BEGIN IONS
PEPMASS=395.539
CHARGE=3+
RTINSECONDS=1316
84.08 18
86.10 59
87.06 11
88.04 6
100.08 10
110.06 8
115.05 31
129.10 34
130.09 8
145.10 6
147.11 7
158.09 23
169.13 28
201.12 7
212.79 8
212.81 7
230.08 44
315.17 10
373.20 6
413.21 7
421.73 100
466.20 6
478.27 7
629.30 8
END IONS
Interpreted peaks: Imm-L/I 86.10; a2 87.06; Imm-D 88.04; b2 115.05; y1-17 158.09; b3 230.08; y6(2+) 373.20; y7-17(2+) 413.21; y7(2+) 421.73; y8(2+) 478.27; y5-17 629.30
Peptide: GGDLPVEERGR
Confidence: very likely, 90%
Modified residues: none
Backbone bonds with an ion: 4 of 10
Observed mass: 1183.595 Da
Residues whose order the peaks leave open: V6-R11

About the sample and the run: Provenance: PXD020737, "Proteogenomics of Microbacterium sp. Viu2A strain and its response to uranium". Material from Microbacterium sp. was analysed. Sample conditions: strain: Viu2A. The digesting enzyme was trypsin. Instrument: Q Exactive HF.